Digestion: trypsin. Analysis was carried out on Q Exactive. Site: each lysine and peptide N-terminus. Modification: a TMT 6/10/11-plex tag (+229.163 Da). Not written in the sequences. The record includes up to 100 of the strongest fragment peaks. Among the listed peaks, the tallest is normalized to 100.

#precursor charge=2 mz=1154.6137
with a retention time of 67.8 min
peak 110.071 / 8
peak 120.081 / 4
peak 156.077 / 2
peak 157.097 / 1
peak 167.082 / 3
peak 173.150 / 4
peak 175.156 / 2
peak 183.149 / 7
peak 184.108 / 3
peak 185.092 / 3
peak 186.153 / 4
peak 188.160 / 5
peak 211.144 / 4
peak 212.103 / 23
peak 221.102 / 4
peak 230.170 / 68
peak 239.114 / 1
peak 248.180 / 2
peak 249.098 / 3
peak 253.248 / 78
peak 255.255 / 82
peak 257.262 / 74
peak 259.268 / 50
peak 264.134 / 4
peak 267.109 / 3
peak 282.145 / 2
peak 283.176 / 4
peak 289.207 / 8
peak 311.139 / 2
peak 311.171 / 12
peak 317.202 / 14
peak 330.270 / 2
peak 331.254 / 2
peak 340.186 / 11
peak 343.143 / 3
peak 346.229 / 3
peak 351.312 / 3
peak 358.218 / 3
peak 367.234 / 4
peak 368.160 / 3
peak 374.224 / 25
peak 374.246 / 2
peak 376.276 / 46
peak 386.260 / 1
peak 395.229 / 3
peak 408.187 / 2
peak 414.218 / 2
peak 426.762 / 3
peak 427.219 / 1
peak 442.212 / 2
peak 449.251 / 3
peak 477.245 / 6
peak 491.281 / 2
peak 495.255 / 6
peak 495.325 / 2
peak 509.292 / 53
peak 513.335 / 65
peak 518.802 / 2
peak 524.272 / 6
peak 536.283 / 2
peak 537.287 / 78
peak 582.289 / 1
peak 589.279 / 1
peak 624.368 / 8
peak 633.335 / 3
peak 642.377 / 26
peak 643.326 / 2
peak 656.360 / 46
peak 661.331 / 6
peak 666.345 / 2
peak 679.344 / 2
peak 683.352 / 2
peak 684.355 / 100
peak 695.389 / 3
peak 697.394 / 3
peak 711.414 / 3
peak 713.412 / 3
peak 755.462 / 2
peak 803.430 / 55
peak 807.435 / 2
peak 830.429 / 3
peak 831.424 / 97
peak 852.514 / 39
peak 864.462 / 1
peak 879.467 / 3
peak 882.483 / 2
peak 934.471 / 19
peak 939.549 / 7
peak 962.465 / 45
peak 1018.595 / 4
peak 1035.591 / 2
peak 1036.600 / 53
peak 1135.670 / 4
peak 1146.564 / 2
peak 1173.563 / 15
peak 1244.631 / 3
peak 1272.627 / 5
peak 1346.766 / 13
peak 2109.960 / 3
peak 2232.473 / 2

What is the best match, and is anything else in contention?
SGYFFMPNVPSPIEHK
Assignment confidence: firm
Other contenders: none found

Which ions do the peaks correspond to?
376.28: y1 | 513.34: y2 | 642.38: y3 | 755.46: y4 | 852.51: y5 | 939.55: y6 | 1036.60: y7 | 1135.67: y8 | 1346.77: y10 | 317.20: b1 | 374.22: b2 | 537.29: b3 | 684.36: b4 | 831.42: b5 | 962.47: b6 | 1173.56: b8 | 1272.63: b9 | 495.33: y2-18 | 624.37: y3-18 | 1018.60: y7-18 | 666.35: b4-18 | 289.21: a1 | 346.23: a2 | 509.29: a3 | 656.36: a4 | 803.43: a5 | 934.47: a6 | 1244.63: a9 | 157.10: internal-PS-28 | 167.08: internal-PS-18 | 183.15: internal-PI-28 | 184.11: internal-PN-28 | 185.09: internal-PS | 211.14: internal-PI | 212.10: internal-PN | 239.11: internal-EH-28 | 249.10: internal-EH-18 | 264.13: internal-PSP-18 | 267.11: internal-EH | 282.15: internal-PSP | 311.14: internal-YF | 311.17: internal-PNV | 340.19: internal-PIE | 343.14: internal-MPN | 368.16: internal-GYF | 395.23: internal-PSPI | 427.22: internal-SPIE | 442.21: internal-MPNV | 477.25: internal-PIEH | 495.26: internal-PNVPS | 524.27: internal-PSPIE | 661.33: internal-PSPIEH | 110.07: imm. H | 120.08: imm. F | 230.17: cleaved tag

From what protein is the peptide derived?
Oil body-associated protein 1A (KIW84_052913, A0A9D4WRN6, Pisum sativum), residues 116 to 131.

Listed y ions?
y1, y2, y3, y4, y5, y6, y7, y8 and y10.